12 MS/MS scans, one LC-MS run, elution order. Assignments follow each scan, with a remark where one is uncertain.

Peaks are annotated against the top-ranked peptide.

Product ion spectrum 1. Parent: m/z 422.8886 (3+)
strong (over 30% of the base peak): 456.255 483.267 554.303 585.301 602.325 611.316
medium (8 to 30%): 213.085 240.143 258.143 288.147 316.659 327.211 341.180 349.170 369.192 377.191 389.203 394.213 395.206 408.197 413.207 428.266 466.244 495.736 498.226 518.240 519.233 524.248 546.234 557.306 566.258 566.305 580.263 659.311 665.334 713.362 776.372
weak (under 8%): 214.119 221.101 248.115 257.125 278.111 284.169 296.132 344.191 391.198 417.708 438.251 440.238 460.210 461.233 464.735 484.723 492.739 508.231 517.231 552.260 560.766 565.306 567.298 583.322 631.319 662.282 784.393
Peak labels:
  284.169 y2
  327.211 b2
  395.206 y3-NH3
  408.197 internal AAQH
  428.266 a3
  438.251 b3-H2O
  456.255 b3
  466.244 y4-NH3
  483.267 y4
  552.260 b9-NH3(2+)
  554.303 y5
  557.306 a4
  567.298 b4-H2O
  585.301 b4
  665.334 y6-NH3
  713.362 b5
  784.393 b6
Peptide: [Carbamidomethyl]-RLEEQAAQHK (moderate)

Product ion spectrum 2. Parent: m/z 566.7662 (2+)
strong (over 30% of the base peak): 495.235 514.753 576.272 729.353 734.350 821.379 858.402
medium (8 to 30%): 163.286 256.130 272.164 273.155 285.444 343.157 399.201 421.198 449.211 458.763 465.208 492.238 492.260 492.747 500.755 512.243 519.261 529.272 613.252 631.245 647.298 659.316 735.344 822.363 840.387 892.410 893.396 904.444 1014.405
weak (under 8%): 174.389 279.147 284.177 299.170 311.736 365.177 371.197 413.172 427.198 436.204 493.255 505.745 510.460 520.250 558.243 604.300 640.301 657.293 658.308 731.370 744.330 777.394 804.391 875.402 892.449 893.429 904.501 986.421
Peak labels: nothing assigned
Peptide: unknown

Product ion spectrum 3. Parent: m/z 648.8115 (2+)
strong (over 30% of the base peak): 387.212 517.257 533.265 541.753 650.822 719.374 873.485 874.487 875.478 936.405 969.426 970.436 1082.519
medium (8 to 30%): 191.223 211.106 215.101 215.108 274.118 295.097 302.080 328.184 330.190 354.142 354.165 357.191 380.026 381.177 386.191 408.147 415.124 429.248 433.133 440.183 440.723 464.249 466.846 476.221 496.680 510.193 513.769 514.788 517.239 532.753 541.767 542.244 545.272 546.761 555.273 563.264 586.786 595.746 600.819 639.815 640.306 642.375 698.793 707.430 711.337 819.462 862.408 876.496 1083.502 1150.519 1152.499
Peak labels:
  215.101 b2
  328.184 b3
  510.193 internal EEH[Carbamidomethyl]G
  517.257 y5
  532.753 y9-H2O(2+)
  541.753 y9(2+)
  711.337 y6
  969.426 y8
  1082.519 y9
Peptide: DVIEEH[Carbamidomethyl]GPSEK (weak)

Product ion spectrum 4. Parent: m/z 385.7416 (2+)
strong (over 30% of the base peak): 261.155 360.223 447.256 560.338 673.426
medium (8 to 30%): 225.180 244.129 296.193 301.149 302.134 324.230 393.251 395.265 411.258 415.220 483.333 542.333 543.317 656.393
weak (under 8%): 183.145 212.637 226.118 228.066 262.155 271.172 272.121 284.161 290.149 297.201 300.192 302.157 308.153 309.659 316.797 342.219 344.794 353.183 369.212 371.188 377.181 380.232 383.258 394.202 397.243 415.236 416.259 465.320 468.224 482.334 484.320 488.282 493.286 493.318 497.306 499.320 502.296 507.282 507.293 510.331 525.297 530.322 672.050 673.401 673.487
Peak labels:
  244.129 y2-NH3
  261.155 y2
  300.192 internal LSV
  301.149 internal SVN
  324.230 b3
  360.223 y3
  393.251 b4-H2O
  411.258 b4
  447.256 y4
  482.334 a5
  510.331 b5
  542.333 y5-H2O
  543.317 y5-NH3
  560.338 y5
  656.393 y6-NH3
  673.426 y6
Peptide: PLLSVNK (very strong)
Modified residues: none; Molecular formula: C35H63N9O10; Precursor mass error: -1.5 ppm; Matched intensity: 56%; Source protein: Ataxin-2-like protein (ATXN2L, Q8WWM7); Location: 671-677; Organism: Homo sapiens; Order not fixed by the main ion series: N6-K7

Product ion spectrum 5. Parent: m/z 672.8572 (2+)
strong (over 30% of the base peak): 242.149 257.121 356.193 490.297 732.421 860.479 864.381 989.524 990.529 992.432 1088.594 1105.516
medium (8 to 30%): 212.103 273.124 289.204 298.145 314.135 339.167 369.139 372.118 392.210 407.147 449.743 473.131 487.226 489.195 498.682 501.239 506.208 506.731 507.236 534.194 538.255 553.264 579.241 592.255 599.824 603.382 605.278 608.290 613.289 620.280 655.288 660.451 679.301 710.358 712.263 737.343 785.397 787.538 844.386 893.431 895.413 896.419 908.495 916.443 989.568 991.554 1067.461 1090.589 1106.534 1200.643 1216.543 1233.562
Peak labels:
  257.121 b2
  339.167 b3-NH3
  356.193 b3
  490.297 y4
  599.824 y10-H2O(2+)
  603.382 y5
  613.289 b5
  732.421 y6
  860.479 y7
  989.524 y8
  990.529 y8 isotope
  1088.594 y9
Peptide: [Carbamidomethyl]-AQVEQELTTLR (weak)

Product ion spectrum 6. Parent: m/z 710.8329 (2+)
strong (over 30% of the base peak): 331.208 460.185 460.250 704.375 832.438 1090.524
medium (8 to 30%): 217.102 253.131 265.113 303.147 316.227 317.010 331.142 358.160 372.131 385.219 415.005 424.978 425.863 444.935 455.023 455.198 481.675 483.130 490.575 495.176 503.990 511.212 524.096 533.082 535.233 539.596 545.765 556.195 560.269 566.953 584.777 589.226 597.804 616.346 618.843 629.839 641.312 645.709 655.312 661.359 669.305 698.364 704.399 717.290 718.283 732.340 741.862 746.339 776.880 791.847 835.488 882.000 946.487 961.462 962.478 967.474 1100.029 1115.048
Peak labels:
  303.147 a2
  331.142 b2
  331.208 y3
  460.185 b3
  460.250 y4
  545.765 y9(2+)
  589.226 b4
  704.375 y6
  717.290 b5
  832.438 y7
  961.462 y8
  1090.524 y9
Peptide: [Carbamidomethyl]-SWEEQMIEVGR (moderate)

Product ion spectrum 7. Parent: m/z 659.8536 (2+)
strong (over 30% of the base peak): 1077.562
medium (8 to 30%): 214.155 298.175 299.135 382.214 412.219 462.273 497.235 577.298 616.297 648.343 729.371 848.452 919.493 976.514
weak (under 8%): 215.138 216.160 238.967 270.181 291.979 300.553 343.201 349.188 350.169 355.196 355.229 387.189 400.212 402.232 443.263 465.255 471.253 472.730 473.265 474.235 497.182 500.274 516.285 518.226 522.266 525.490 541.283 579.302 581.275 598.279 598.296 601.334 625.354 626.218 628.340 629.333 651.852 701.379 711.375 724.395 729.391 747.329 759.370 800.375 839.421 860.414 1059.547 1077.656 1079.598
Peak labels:
  214.155 a2
  215.138 internal IT
  343.201 b3
  349.188 y3
  382.214 b4-H2O
  387.189 internal SLAD
  400.212 b4
  443.263 a5
  462.273 y4
  471.253 b5
  577.298 y5
  648.343 y6
  724.395 b8-H2O
  839.421 b9-H2O
  848.452 y8
  919.493 y9
  976.514 y10
  1059.547 y11-H2O
  1077.562 y11
Peptide: [Carbamidomethyl]-AITGASLADIMAK (moderate)

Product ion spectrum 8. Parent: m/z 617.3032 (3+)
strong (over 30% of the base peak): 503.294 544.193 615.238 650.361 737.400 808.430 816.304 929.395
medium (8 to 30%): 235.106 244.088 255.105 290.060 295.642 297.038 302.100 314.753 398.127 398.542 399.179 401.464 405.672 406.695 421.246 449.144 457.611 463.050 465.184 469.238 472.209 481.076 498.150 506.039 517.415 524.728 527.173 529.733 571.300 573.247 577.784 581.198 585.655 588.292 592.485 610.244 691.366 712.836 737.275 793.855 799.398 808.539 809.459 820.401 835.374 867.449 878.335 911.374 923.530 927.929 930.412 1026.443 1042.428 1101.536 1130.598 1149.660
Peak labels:
  302.100 internal DAD
  398.127 b4-H2O
  503.294 y5
  527.173 b5-NH3
  544.193 b5
  615.238 b6
  650.361 y6
  737.400 y7
  808.430 y8
  816.304 b8
  911.374 b9-H2O
  929.395 b9
Peptide: [Carbamidomethyl]-GDADQASNILASFGLSAR (moderate)

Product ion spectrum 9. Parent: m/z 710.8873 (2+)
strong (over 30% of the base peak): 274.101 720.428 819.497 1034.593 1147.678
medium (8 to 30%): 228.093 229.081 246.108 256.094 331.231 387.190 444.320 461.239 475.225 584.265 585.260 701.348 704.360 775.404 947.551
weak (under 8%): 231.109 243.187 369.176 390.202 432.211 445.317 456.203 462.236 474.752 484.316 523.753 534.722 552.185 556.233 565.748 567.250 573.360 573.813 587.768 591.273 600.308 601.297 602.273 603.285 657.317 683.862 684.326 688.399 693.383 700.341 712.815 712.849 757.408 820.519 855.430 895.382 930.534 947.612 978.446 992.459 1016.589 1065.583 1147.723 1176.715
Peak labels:
  246.108 a2
  256.094 b2-H2O
  274.101 b2
  331.231 y3
  369.176 b3-H2O
  387.190 b3
  390.202 internal FEI
  444.320 y4
  456.203 b4-H2O
  461.239 internal FEIA
  462.236 internal SQVF
  573.360 y5
  584.265 b5-H2O
  585.260 b5-NH3
  602.273 b5
  684.326 b6-NH3
  701.348 b6
  720.428 y6
  819.497 y7
  930.534 y8-NH3
  947.551 y8
  1016.589 y9-H2O
  1034.593 y9
  1147.678 y10
Peptide: [Carbamidomethyl]-SEISQVFEIALK (weak); SE[Carbamidomethyl]ISQVFEIALK (very weak)
Same sequence; the site is what is uncertain.

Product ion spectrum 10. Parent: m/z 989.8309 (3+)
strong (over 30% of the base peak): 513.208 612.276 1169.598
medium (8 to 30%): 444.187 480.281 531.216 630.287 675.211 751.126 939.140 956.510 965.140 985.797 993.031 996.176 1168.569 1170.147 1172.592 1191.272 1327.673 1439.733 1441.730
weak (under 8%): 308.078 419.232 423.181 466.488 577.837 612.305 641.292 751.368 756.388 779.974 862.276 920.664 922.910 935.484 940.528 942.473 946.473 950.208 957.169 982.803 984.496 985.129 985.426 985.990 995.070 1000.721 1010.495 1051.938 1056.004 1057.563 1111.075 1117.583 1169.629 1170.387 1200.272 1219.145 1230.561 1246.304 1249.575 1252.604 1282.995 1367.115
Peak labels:
  444.187 b3
  513.208 b4-H2O
  531.216 b4
  612.276 b5-H2O
  630.287 b5
  751.368 y6-H2O
  956.510 y17(2+)
  985.426 b8
  1168.569 b21(2+)
  1169.598 y21(2+)
Peptide: [Carbamidomethyl]-WAESVPEEAPGFSNTSLIILHQLEDK (weak)

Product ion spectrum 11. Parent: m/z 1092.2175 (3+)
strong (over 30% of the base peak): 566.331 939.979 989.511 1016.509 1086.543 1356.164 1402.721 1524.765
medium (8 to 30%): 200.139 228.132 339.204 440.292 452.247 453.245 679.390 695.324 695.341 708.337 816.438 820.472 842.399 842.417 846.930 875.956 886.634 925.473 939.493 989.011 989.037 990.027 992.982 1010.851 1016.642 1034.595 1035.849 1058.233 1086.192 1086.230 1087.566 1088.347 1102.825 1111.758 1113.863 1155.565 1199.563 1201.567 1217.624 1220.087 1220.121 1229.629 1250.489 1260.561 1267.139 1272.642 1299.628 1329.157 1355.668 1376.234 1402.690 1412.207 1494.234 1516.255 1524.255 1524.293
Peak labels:
  200.139 a2
  228.132 b2
  339.204 internal LPQ
  452.247 y4
  453.245 b4
  566.331 b5
  695.341 y6
  820.472 b8-NH3
  842.399 y7
  939.493 b18(2+)
  989.011 b19(2+)
  992.982 y17-NH3(2+)
  1016.509 y28(3+)
  1086.230 prec-H2O(3+)
  1086.543 prec-NH3(3+)
  1087.566 b21-NH3(2+)
  1155.565 y20(2+)
  1199.563 y10
  1267.139 y23-H2O(2+)
  1402.690 y26-H2O(2+)
  1412.207 b26(2+)
  1524.255 y28(2+)
  1524.765 y28(2+) isotope
Peptide: [Carbamidomethyl]-GLPQLGTLGAGNHYAEIQVVDEIFNEYAAK (weak)

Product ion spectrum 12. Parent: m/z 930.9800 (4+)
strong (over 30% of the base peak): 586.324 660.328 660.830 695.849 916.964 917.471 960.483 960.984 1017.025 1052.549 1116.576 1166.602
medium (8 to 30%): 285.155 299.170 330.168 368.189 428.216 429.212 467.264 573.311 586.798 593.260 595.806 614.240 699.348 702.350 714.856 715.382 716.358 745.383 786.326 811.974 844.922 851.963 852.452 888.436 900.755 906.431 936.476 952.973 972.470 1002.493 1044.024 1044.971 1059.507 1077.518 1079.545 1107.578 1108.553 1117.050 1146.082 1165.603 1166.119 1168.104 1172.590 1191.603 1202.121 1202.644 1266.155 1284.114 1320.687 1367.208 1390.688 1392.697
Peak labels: nothing assigned
Peptide: unassigned

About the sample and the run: The sample was obtained from Homo sapiens. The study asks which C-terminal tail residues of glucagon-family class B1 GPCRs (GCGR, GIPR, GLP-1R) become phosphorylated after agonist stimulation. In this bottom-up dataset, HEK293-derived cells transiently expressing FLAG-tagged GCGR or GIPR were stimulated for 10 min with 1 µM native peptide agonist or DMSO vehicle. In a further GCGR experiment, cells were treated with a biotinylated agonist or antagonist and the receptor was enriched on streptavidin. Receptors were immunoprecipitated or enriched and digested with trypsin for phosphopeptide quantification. FreeStyle 293-F lysates; anti-FLAG (or streptavidin) enrichment on AssayMap Bravo; reduction, alkylation, trypsin/Lys-C digest; nanoElute C18 80 min gradient on timsTOF Pro, DDA-PASEF and DIA-PASEF; Mascot search and Skyline quantification. Sample details: strain: FreeStyle 293-F; material: cells; treatment: biotinylated GCGR antagonist; dose: 1 µM; time: 10 min. Digestion of the proteins employed trypsin.